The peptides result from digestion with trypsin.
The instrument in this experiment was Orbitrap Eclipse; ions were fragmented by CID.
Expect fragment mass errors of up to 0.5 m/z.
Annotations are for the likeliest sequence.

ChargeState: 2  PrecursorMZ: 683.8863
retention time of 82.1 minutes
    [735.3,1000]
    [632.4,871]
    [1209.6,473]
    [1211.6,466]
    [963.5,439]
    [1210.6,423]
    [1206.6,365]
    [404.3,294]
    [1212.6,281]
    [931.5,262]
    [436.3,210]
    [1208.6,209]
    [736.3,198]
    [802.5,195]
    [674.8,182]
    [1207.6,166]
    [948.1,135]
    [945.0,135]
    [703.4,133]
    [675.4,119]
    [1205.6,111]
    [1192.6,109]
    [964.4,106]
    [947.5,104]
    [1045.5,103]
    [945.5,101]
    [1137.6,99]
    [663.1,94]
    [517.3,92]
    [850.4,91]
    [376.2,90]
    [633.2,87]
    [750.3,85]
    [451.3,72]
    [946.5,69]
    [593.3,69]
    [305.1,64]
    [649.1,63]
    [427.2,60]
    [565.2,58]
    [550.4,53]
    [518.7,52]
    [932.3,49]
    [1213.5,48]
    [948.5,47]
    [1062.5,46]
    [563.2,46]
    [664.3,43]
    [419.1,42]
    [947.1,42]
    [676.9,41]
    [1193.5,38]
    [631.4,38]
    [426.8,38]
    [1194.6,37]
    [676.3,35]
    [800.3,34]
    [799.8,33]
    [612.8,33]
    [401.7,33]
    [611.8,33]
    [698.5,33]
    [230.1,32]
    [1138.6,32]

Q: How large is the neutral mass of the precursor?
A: The neutral mass is 1365.758 Da, from (m/z − 1.00728) × 2.

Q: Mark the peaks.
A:
ion	m/z
y3	436.3
y4	565.2
y6	735.3
y7	850.4
y8	963.5
b1	404.3
b2	517.3
b3	632.4
b4	703.4
b5	802.5
b6	931.5
b7	1045.5
b8	1192.6
y2-NH3	305.1
y8-H2O	945.5
a1	376.2
p-H2O 2+	674.8
b3 iso1	633.2
y6 iso1	736.3
b6 iso1	932.3
y8 iso1	964.4
b8 iso1	1193.5

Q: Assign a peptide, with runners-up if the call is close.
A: {"(tmtpro)-VLDAVENFR": "99%"}